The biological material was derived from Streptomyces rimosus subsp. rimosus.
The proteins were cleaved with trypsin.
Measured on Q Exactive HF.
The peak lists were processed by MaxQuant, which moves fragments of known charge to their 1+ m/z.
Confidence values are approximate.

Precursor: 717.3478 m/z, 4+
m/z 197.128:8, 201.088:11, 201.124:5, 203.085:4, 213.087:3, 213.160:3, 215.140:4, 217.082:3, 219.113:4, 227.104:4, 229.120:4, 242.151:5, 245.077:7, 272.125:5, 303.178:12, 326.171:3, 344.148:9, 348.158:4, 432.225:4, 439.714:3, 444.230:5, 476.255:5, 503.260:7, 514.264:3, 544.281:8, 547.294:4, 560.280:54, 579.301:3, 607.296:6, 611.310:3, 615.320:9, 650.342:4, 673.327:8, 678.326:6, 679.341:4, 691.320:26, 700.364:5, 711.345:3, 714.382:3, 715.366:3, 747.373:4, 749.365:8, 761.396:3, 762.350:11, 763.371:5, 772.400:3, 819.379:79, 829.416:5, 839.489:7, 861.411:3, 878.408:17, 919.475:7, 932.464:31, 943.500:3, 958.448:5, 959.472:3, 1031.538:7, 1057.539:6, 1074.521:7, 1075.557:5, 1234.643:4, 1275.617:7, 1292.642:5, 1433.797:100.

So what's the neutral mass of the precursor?
2865.362 Da, which is the difference m/z − 1.00728 multiplied by 4.

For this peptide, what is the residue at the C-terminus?
The residue is arginine (R).

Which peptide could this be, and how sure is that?
MAAGLYAAEPVFAEAVDEVLGAMGAEGAR (99%)

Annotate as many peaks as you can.
- int PV, 197.13
- int AE, 201.09
- int EV-28, 201.12
- b2, 203.09
- int VL, 213.16
- int DE-28, 217.08
- int FA, 219.11
- int EP, 227.10
- int EV, 229.12
- int AGL, 242.15
- int DE, 245.08
- y6-17(2+), 272.13
- y3, 303.18
- int EPV, 326.17
- int VDE, 344.15
- int FAE, 348.16
- y4, 432.23
- b5, 444.23
- y5, 503.26
- int PVFAE, 544.28
- y6, 560.28
- a6, 579.30
- b6, 607.30
- b7, 678.33
- y7, 691.32
- b8, 749.37
- y8, 762.35
- y9, 819.38
- b9, 878.41
- y10, 932.46
- y11, 1031.54
- b11, 1074.52
- y13, 1275.62
- b13, 1292.64

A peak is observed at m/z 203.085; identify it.
It is b2 at m/z 203.085: the first 2 residues (MA), charge 1+.

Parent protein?
Phthiocerol synthesis polyketide synthase type I PpsE (ppsE2, A0ABY3YTL1), residues 33 to 61.